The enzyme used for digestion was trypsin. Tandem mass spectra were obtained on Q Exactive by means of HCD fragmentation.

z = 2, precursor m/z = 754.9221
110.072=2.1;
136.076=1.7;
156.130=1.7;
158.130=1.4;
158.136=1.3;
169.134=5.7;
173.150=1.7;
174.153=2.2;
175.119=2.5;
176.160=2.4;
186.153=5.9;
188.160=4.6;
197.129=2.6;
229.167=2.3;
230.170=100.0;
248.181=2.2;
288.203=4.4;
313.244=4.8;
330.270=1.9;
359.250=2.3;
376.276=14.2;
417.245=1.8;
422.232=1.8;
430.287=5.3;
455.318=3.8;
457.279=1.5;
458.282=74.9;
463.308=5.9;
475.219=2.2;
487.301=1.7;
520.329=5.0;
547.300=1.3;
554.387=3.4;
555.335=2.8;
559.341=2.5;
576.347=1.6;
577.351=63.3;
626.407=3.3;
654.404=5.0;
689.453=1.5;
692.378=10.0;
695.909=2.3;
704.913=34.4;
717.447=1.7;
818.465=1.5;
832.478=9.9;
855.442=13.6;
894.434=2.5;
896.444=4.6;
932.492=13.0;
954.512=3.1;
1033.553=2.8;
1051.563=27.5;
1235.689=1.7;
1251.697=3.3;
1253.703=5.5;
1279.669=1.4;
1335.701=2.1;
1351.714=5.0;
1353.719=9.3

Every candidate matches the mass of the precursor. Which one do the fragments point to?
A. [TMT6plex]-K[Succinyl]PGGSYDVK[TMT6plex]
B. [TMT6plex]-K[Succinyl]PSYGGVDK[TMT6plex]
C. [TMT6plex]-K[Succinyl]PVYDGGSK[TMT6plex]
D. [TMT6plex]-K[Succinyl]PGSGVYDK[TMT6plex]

C, sequence [TMT6plex]-K[Succinyl]PVYDGGSK[TMT6plex]. The b and y ions that match come to 5 for A, 5 for B, 12 for C and 5 for D.

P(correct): 0.90
Peaks accounted for: imm(Y) (136.076), int. PV-28 (169.134), int. PV (197.129), cleaved tag (230.170), y1-17 (359.250), y1 (376.276), a1 (430.287), b1 (458.282), y2 (463.308), int. PVYD (475.219), y3 (520.329), b2 (555.335), y4-18 (559.341), y4 (577.351), a3 (626.407), b3 (654.404), y5 (692.378), y6 (855.442), b5 (932.492), y7 (954.512), y8-18 (1033.553), y8 (1051.563)